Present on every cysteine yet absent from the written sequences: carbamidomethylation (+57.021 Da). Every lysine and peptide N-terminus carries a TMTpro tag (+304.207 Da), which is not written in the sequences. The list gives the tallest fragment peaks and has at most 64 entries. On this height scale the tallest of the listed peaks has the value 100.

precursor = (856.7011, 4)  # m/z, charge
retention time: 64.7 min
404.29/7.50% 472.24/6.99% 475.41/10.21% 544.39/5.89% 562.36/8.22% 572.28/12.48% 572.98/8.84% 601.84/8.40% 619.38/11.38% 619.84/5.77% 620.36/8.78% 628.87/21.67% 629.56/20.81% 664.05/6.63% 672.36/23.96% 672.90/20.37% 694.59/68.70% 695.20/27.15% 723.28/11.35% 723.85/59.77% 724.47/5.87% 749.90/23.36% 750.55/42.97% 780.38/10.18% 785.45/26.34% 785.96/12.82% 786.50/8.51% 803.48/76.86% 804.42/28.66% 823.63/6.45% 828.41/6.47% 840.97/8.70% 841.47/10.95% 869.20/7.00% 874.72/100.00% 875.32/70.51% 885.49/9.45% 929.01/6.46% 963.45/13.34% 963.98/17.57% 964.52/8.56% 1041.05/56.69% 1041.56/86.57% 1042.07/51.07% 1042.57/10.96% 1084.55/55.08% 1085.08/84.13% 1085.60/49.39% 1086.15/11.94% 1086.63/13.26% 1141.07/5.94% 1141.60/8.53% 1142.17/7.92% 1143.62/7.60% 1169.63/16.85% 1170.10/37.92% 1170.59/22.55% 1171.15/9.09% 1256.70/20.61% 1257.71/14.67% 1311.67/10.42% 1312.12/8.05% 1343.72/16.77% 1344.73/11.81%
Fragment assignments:
601.84	y11++
749.90	y14++
1041.05	y20++
694.59	y20+++
1084.55	y21++
723.85	y21+++
1141.60	y22++
1170.10	y23++
780.38	y23+++
1311.67	y26++
874.72	y26+++
404.29	b1
475.41	b2
562.36	b3
619.38	b4
803.48	b6
1143.62	b10
1256.70	b11
1343.72	b12
828.41	b15++
963.98	b18++
785.45	b6-H2O or y15++
804.42	b6 M+1
1257.71	b11 M+1
1344.73	b12 M+1
Possible identities: {"VASGPSPGEGISPQSAQAPQAPGDNHVVPVLR": 0.90}
Modifications: only the fixed ones
Formula: C142[13C]7H240N42[15N]2O48
Precursor mass error: -3.3 ppm
Explained intensity: 48%
Cleavages seen: 12 of 31
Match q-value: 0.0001
From protein: Major vault protein (MVP, Q14764)
Position in protein: 862-893
Organism: Homo sapiens
Stretches of unproven order: P5-S6, P7-E9, P13-S15, A16-A18, P19-A21, P22-R32

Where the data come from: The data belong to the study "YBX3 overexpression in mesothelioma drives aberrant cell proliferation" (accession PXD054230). Organism(s): Homo sapiens. The sample: material: cultured cells; mixed conditions: mesothelioma patient-derived cell lines 7T, 8T, 13T and healthy primary control cells. Digestion: trypsin. Acquisition details: instrument Orbitrap Fusion Lumos, fragmentation CID. MS2 resolution: low (0.5 m/z tolerance).